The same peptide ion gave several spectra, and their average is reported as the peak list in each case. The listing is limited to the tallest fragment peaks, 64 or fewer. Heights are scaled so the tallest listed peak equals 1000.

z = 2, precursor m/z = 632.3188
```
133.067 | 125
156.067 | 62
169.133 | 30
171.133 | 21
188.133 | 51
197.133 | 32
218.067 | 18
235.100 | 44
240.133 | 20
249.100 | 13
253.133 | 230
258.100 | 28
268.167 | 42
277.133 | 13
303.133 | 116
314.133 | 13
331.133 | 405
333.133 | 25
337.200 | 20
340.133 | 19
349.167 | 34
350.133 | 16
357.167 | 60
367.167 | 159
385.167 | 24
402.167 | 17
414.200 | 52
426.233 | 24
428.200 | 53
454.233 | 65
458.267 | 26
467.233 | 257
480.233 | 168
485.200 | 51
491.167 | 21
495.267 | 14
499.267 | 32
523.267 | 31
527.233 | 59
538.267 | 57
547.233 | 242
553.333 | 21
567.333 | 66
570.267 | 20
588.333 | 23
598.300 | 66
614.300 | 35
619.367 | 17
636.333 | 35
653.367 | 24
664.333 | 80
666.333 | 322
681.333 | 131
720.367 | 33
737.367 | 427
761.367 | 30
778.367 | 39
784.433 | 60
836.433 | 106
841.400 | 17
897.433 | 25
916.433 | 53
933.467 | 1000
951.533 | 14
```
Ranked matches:
1) LGC[Carbamidomethyl]PVAWINPH	0.99
Theoretical neutral mass: 1262.6230 Da
Backbone bonds with an ion: 7 of 10
Order taken from the database: L1-C3, P10-H11
Peak identities:
```
133.067 | 125 (unassigned)
156.067 | 62 (unassigned)
169.133 | 30 (unassigned)
171.133 | 21 (unassigned)
188.133 | 51 (unassigned)
197.133 | 32 (unassigned)
218.067 | 18 (unassigned)
235.100 | 44 (unassigned)
240.133 | 20 (unassigned)
249.100 | 13 (unassigned)
253.133 | 230 (y2)
258.100 | 28 (unassigned)
268.167 | 42 (int(PVA))
277.133 | 13 (unassigned)
303.133 | 116 (unassigned)
314.133 | 13 (unassigned)
331.133 | 405 (b3)
333.133 | 25 (unassigned)
337.200 | 20 (unassigned)
340.133 | 19 (unassigned)
349.167 | 34 (unassigned)
350.133 | 16 (y3-NH3)
357.167 | 60 (unassigned)
367.167 | 159 (y3)
385.167 | 24 (unassigned)
402.167 | 17 (unassigned)
414.200 | 52 (unassigned)
426.233 | 24 (unassigned)
428.200 | 53 (b4)
454.233 | 65 (int(PVAW))
458.267 | 26 (unassigned)
467.233 | 257 (y8^2)
480.233 | 168 (y4)
485.200 | 51 (unassigned)
491.167 | 21 (unassigned)
495.267 | 14 (unassigned)
499.267 | 32 (unassigned)
523.267 | 31 (unassigned)
527.233 | 59 (unassigned)
538.267 | 57 (unassigned)
547.233 | 242 (unassigned)
553.333 | 21 (unassigned)
567.333 | 66 (unassigned)
570.267 | 20 (unassigned)
588.333 | 23 (unassigned)
598.300 | 66 (b6)
614.300 | 35 (unassigned)
619.367 | 17 (unassigned)
636.333 | 35 (unassigned)
653.367 | 24 (unassigned)
664.333 | 80 (unassigned)
666.333 | 322 (y5)
681.333 | 131 (unassigned)
720.367 | 33 (y6-NH3)
737.367 | 427 (y6)
761.367 | 30 (unassigned)
778.367 | 39 (unassigned)
784.433 | 60 (unassigned)
836.433 | 106 (y7)
841.400 | 17 (unassigned)
897.433 | 25 (b8)
916.433 | 53 (y8-NH3)
933.467 | 1000 (y8)
951.533 | 14 (unassigned)
```

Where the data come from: Sample origin: Rattus norvegicus. Peptides were fragmented with CID.